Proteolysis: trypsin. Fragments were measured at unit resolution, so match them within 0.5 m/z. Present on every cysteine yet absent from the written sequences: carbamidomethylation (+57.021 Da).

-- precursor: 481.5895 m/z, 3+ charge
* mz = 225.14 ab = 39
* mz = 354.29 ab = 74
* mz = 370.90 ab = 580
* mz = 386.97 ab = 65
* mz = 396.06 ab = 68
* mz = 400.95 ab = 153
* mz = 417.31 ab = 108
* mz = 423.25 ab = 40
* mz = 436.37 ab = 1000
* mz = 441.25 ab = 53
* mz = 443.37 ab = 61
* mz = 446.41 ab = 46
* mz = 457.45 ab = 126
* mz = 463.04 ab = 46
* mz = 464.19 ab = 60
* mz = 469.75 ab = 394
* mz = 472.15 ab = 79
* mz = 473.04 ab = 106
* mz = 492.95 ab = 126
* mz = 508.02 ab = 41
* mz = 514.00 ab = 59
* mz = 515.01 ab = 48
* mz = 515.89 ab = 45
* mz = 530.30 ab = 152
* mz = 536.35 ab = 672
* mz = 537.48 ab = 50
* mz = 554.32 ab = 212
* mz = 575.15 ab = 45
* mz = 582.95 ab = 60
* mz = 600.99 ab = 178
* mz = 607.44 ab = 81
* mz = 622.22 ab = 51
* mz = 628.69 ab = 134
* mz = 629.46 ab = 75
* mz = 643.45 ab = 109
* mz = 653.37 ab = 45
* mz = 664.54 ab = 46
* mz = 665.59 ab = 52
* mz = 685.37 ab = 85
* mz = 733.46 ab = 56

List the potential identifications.
ELESLMPDVKPGK
Certainty: firm

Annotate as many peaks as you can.
mz,ion
225.14,b2-H2O
370.90,y7^2
400.95,b7^2 or y11^3
436.37,y8^2
441.25,b4-H2O
492.95,y9^2
536.35,y10^2
554.32,b5-H2O
600.99,y11^2
643.45,y6
685.37,b6-H2O

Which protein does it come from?
MICOS complex subunit MIC60 (A0A8W8IMY3), residues 321 to 333; the same sequence is also encoded elsewhere (other genes: 4).

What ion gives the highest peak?
m/z 436.37: y8^2, the last 8 residues (MPDVKPGK), charge 2+.

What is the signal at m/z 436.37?
The identity of the m/z 436.37 peak is y8^2: the last 8 residues (MPDVKPGK), charge 2+.

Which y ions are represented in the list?
y6, y7, y8, y9, y10 and y11.